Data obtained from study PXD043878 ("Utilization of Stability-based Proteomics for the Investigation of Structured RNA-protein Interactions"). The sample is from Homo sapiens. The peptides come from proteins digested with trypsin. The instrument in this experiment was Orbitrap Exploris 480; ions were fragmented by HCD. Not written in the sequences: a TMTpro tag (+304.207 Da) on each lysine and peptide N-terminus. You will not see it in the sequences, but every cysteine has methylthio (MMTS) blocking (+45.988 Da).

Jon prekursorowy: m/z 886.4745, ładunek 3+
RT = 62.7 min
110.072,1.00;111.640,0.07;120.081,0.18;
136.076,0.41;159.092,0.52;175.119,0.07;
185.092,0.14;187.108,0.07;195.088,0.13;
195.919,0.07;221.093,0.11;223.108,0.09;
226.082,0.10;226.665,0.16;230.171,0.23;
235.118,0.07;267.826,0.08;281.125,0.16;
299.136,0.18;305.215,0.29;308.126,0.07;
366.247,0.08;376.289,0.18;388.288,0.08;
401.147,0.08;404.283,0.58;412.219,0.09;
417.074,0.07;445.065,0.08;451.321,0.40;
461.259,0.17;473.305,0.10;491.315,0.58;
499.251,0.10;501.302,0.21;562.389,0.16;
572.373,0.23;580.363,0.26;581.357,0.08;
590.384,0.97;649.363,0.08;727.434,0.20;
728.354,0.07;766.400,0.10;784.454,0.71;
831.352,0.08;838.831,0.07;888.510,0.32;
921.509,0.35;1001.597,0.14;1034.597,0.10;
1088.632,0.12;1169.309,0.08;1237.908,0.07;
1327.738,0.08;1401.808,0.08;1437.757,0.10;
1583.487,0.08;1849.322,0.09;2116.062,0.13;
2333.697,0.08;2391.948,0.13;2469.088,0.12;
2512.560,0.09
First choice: VSVPSNLSYGEWLHGFEK - secure, 99%
Molecular formula: C111[13C]14H187N25[15N]4O34
Monoisotopic mass: 2656.4146 Da
Bonds covered: 13 of 17
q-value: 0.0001
From protein: Kinectin (KTN1, Q86UP2)
Residues: 1083-1100
Species: Homo sapiens
Neutral mass: 2656.402 Da
Peak assignments: H immonium (110.072), F immonium (120.081), Y immonium (136.076), W immonium (159.092), int. PS (185.092), int. SV (187.108), int. HG (195.088), int. YG (221.093), int. PSN-H2O (281.125), int. PSN (299.136), cleaved tag (305.215), int. SYG (308.126), a1 (376.289), b1 (404.283), int. PSNL (412.219), y1 (451.321), y5++ (461.259), b2-H2O (473.305), b2 (491.315), int. PSNLS (499.251), a3 (562.389), b3-H2O (572.373), y2 (580.363), b3 (590.384), y3 (727.434), y4 (784.454), b6 (888.510), y5 (921.509), b7 (1001.597), y6 (1034.597), b8 (1088.632), b11 (1437.757)